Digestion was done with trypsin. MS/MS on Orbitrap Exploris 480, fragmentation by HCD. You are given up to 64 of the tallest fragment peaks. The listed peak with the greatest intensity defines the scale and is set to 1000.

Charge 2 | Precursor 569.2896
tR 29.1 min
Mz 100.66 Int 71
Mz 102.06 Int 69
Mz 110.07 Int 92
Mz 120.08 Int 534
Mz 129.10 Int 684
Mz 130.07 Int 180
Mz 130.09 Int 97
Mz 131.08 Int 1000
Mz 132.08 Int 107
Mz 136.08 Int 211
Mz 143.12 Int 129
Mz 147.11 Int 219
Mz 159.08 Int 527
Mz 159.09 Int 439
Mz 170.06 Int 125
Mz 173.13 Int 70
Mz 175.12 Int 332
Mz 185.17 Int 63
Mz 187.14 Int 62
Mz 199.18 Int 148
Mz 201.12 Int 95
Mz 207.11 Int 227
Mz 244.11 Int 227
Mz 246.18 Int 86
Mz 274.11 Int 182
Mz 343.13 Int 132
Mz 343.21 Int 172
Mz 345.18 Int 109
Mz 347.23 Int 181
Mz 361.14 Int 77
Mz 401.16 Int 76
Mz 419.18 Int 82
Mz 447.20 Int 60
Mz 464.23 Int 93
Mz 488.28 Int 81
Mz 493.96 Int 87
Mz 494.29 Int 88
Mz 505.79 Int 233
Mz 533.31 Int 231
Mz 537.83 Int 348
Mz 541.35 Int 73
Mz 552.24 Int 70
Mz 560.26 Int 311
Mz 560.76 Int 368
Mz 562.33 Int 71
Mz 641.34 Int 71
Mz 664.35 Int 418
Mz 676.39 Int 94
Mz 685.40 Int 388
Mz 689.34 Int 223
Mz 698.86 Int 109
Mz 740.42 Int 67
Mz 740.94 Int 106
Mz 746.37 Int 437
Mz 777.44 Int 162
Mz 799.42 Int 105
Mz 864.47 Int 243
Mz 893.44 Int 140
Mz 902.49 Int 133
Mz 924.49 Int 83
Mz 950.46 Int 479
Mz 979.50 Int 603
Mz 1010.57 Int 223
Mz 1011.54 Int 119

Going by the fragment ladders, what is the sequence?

The uncharged mass of the precursor at m/z 569.2896 (2+) is 1136.565 Da.

From a start of water plus a proton (19.018), the y ions read from the C-terminal end:
y1 147.11: +128.09 = K
y2 246.18: +99.07 = V
y3 347.23: +101.05 = T
y4 533.31: +186.08 = W
y5 664.35: +131.04 = M
y6 777.44: +113.09 = L/I
y7 864.47: +87.03 = S
y8 979.50: +115.03 = D
Remainder from the last y ion to MH+: 158.07 = possibly A + S, or G + T

The b series is read from the N-terminus and starts from a proton (1.007):
b2 159.08: +158.07 = possibly A + S, or G + T
b3 274.11: +115.03 = D
b4 361.14: +87.03 = S

The steps fix [158.07 Da]DSLMWTVK, where a mass stands for residues that they leave open. Each L may be isoleucine.

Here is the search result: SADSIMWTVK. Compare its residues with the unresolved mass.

158.07: SA, 158.069 by calculation
Its calculated mass is 1136.554 Da, and the precursor gives 1136.565.

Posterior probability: 0.99
Labelled peaks: 147.11 [y1], 246.18 [y2], 347.23 [y3], 533.31 [y4], 664.35 [y5], 777.44 [y6], 864.47 [y7], 979.50 [y8], 159.08 [b2], 274.11 [b3], 361.14 [b4], 129.10 [y1-H2O], 130.09 [y1-NH3], 343.13 [b4-H2O], 131.08 [a2], 419.18 [int MWT], 159.09 [imm W]